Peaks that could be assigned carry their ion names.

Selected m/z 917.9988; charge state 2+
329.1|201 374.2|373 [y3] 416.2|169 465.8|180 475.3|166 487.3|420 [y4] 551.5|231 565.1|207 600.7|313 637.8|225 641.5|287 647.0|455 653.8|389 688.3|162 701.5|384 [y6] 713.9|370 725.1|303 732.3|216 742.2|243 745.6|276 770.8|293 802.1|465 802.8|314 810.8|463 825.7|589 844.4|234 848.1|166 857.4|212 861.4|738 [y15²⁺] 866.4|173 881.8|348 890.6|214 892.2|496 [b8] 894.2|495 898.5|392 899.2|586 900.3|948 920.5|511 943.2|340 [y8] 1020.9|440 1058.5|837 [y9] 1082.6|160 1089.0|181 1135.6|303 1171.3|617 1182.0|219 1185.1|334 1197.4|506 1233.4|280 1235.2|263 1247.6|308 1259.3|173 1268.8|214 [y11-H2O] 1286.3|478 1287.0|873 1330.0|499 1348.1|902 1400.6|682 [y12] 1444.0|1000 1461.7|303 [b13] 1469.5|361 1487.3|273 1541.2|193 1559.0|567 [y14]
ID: IYASNDLDELTILNLK (prob. 99%)
PTMs: none | Formula: C82H135N19O28 | Precursor error: +5.8 ppm | Bond coverage: 8 of 15 | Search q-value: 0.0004 | Protein: Nicotinate phosphoribosyltransferase (C8U37_106171, A0A2T5IMK1) | Position in protein: 289-304 | Species: Trichococcus patagoniensis | Neutral mass: 1833.983 Da

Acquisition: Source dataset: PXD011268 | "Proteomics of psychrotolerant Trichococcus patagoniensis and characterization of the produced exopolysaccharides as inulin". The sample derives from Trichococcus patagoniensis. Recorded for this sample: strain: DSM 18806T; material: cells; treatment: growth at 30 °C; extract: French press lysate, in-gel tryptic digest; fraction: gel slice b. The protease here was trypsin. MS instrument: LTQ Orbitrap | fragmentation: CID. Expect fragment mass errors of up to 0.5 m/z.